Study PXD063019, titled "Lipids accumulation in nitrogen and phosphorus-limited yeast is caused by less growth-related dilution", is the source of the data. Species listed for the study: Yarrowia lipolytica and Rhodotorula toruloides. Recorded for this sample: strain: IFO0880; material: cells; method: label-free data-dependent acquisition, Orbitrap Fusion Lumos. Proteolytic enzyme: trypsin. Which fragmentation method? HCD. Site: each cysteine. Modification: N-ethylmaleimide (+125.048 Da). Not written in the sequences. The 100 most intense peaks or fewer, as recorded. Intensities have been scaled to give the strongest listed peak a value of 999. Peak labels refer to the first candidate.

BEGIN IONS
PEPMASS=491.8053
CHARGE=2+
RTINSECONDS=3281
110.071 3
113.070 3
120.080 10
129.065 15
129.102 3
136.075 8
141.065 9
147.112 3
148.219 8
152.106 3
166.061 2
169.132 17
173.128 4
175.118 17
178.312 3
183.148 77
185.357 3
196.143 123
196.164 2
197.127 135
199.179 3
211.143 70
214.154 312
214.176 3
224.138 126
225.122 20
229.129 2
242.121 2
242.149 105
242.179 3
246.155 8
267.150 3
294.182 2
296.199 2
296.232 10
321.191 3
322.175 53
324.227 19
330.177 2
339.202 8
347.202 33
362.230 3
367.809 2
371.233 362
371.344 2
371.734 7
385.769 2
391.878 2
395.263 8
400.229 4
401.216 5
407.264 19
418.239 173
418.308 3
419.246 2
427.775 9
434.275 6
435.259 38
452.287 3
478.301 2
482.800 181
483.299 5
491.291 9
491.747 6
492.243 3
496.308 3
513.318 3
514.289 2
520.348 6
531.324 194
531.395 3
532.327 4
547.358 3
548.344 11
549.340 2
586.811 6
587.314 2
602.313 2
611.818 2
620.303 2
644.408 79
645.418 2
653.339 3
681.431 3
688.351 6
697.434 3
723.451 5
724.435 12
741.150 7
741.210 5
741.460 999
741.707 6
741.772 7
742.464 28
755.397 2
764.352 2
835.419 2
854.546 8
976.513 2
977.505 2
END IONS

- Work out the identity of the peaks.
  175.118 (y1 +R) | 246.155 (y2 +A) | 347.202 (y3 +T) | 418.239 (y4 +A) | 531.324 (y5 +I) | 644.408 (y6 +L) | 741.460 (y7 +P) | 371.233 (y7^2) | 854.546 (y8 +L) | 427.775 (y8^2) | 242.149 (b2 +QL) | 339.202 (b3 +P) | 452.287 (b4 +L) | 229.129 (y2-NH3) | 330.177 (y3-NH3) | 400.229 (y4-H2O) | 401.216 (y4-NH3) | 513.318 (y5-H2O) | 723.451 (y7-H2O) | 724.435 (y7-NH3) | 362.230 (y7-H2O^2) | 224.138 (b2-H2O) | 225.122 (b2-NH3) | 321.191 (b3-H2O) | 322.175 (b3-NH3) | 434.275 (b4-H2O) | 435.259 (b4-NH3) | 547.358 (b5-H2O) | 548.344 (b5-NH3) | 214.154 (a2) | 482.800 (prec-H2O^2) | 183.148 (internal LP-CO) | 211.143 (internal LP) | 324.227 (internal LPL) | 395.263 (internal PLIA) | 496.308 (internal PLIAT) | 371.734 (y7^2 isotope) | 419.246 (y4 isotope) | 483.299 (prec-H2O^2 isotope) | 532.327 (y5 isotope) | 742.464 (y7 isotope)

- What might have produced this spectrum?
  {"QLPLIATAR": "99%"}

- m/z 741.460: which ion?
  Ion: y7. m/z: 741.460. Corresponds to the last 7 residues (PLIATAR), charge 1+.

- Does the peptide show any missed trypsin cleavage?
  No.